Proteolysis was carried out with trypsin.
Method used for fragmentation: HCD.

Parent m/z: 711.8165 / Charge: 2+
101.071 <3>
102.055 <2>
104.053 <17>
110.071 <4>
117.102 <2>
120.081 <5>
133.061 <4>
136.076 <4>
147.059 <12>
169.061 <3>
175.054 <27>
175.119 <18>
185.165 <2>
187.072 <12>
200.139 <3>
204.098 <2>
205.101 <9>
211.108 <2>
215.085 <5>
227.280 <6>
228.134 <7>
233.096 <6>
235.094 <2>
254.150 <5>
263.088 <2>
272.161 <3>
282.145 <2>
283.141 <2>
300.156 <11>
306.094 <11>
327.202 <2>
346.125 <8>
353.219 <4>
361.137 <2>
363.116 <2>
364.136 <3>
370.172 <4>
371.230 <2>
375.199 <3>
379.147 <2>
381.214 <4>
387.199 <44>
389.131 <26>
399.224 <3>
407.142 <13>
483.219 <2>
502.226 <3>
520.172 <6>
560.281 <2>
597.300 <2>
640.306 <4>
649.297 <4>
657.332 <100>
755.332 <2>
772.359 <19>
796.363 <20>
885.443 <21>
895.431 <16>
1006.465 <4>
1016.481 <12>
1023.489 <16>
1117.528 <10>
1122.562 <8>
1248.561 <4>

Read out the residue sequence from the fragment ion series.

Precursor (2+) at m/z 711.8165: neutral mass 1421.618 Da.

y series, C-terminal residue first, counted from water plus a proton (19.018):
y1 175.119: +156.101 = R
y3 375.199: +200.080 = possibly A + E, or C + P
y5 560.281: +185.082 = possibly A + N, or G + Q
y6 657.332: +97.051 = P
y7 772.359: +115.027 = D
y8 885.443: +113.084 = L/I
y9 1016.481: +131.038 = M
y10 1117.528: +101.047 = T
y11 1248.561: +131.033 = M
The whole peptide (MH+) lies 174.06 above the last y ion, matching possibly A + C, or S + S

Stepping through the b ions from the N-terminus, beginning from a proton (1.007):
b? 175.054: +174.047 = possibly A + C, or S + S
b? 306.094: +131.040 = M
b? 407.142: +101.048 = T

Result: <gap 174.047>MTMLDP<gap 185.082><gap 200.080>R, incomplete where a mass is shown. Each L may be isoleucine.

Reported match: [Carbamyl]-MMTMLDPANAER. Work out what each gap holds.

174.047 Da is [Carbamyl]-M, whose residues add up to 174.046.
185.082 Da is AN, whose residues add up to 185.080.
200.080 Da is AE, whose residues add up to 200.080.
Its calculated mass is 1421.610 Da, and the precursor gives 1421.618.

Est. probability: 90%
Explained peaks: 175.12: y1 +R, 375.20: y3 +AE, 560.28: y5 +AN, 657.33: y6 +P, 772.36: y7 +D, 885.44: y8 +L, 1016.48: y9 +M, 1117.53: y10 +T, 1248.56: y11 +M, 175.05: b1 +[Carbamyl]-M, 306.09: b2 +M, 407.14: b3 +T, 640.31: y6-NH3, 755.33: y7-NH3, 389.13: b3-H2O, 520.17: b4-H2O, 147.06: a1, 379.15: a3, 205.10: int MT-CO, 215.09: int MT-H2O, 233.10: int MT, 283.14: int PAN, 346.13: int MTM-H2O, 364.14: int MTM, 483.22: int PANAE, 102.06: Imm-E, 104.05: Imm-M